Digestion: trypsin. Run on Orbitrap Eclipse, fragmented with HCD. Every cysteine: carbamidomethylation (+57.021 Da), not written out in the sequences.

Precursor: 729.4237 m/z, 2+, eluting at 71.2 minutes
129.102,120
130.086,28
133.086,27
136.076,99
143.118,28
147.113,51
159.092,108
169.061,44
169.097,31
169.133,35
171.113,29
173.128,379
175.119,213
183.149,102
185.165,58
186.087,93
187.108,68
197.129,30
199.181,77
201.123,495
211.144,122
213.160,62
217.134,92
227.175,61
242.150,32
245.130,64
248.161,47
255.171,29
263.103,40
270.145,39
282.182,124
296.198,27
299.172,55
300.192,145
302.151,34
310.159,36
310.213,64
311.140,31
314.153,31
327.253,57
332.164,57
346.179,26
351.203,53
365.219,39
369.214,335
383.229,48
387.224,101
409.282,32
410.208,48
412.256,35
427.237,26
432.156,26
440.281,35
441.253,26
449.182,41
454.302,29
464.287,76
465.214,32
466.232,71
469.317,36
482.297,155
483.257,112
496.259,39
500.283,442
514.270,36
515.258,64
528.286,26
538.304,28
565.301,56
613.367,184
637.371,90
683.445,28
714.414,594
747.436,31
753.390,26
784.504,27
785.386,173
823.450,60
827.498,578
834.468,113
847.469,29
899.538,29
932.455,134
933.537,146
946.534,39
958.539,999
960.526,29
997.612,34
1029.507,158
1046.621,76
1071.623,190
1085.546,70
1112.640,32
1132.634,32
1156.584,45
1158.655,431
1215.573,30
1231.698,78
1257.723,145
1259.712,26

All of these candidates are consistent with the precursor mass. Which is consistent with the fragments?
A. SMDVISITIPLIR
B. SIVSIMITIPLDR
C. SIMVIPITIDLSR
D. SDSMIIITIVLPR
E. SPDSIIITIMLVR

B, peptide SIVSIMITIPLDR.

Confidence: near certain
Explained peaks: 175.119 y1, 500.283 y4, 613.367 y5, 714.414 y6, 827.498 y7, 958.539 y8, 1071.623 y9, 1158.655 y10, 1257.723 y11, 201.123 b2, 300.192 b3, 387.224 b4, 483.257 y4-NH3, 282.182 b3-H2O, 369.214 b4-H2O, 482.297 b5-H2O, 173.128 a2, 169.097 internal VS-H2O, 183.149 internal IP-CO, 185.165 internal IV-CO, 187.108 internal VS, 211.144 internal IP, 213.160 internal IV, 245.130 internal IM, 314.153 internal SIM-H2O, 332.164 internal SIM, 346.179 internal MIT